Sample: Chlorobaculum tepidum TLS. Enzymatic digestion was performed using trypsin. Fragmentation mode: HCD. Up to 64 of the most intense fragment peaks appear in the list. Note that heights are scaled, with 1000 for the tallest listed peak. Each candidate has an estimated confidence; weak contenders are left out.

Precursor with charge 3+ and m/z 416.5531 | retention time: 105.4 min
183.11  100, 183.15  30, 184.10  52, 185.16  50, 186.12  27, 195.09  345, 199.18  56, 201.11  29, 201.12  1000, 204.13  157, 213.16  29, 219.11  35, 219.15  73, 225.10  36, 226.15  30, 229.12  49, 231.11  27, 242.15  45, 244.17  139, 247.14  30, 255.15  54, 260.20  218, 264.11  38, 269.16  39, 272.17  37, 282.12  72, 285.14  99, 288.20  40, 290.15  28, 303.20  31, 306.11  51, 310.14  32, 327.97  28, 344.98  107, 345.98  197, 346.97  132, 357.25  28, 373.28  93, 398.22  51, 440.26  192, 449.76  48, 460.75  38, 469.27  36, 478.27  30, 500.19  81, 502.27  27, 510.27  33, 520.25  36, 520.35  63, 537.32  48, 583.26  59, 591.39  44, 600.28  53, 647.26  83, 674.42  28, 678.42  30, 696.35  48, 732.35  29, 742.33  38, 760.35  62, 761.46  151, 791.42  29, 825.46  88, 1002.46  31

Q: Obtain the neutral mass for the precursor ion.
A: First m/z − 1.00728, then × 3: 1246.637 Da.

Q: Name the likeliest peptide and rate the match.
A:
1. DLGHSM[Oxidation]AFLLK (confidence 99%)

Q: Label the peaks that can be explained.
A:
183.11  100 [n/a], 183.15  30 [n/a], 184.10  52 [n/a], 185.16  50 [n/a], 186.12  27 [n/a], 195.09  345 [n/a], 199.18  56 [n/a], 201.11  29 [n/a], 201.12  1000 [a2], 204.13  157 [n/a], 213.16  29 [n/a], 219.11  35 [n/a], 219.15  73 [n/a], 225.10  36 [n/a], 226.15  30 [n/a], 229.12  49 [b2], 231.11  27 [n/a], 242.15  45 [n/a], 244.17  139 [n/a], 247.14  30 [n/a], 255.15  54 [n/a], 260.20  218 [y2], 264.11  38 [internal-GHS-H2O], 269.16  39 [n/a], 272.17  37 [n/a], 282.12  72 [internal-GHS], 285.14  99 [n/a], 288.20  40 [n/a], 290.15  28 [n/a], 303.20  31 [n/a], 306.11  51 [internal-SM[Oxidation]A], 310.14  32 [n/a], 327.97  28 [n/a], 344.98  107 [n/a], 345.98  197 [n/a], 346.97  132 [n/a], 357.25  28 [n/a], 373.28  93 [y3], 398.22  51 [n/a], 440.26  192 [n/a], 449.76  48 [n/a], 460.75  38 [n/a], 469.27  36 [n/a], 478.27  30 [y9-CH4SO²⁺], 500.19  81 [n/a], 502.27  27 [n/a], 510.27  33 [y9²⁺], 520.25  36 [n/a], 520.35  63 [y4], 537.32  48 [n/a], 583.26  59 [n/a], 591.39  44 [y5], 600.28  53 [n/a], 647.26  83 [n/a], 674.42  28 [y6-CH4SO], 678.42  30 [n/a], 696.35  48 [n/a], 732.35  29 [n/a], 742.33  38 [n/a], 760.35  62 [n/a], 761.46  151 [y7-CH4SO], 791.42  29 [n/a], 825.46  88 [y7], 1002.46  31 [n/a]
Looks chimeric with: FHLSDIPPAPR/3 at m/z 417.23, with y2 272.17, b2 285.14, b3 398.22, y4 440.26, y5 537.32, b5 600.28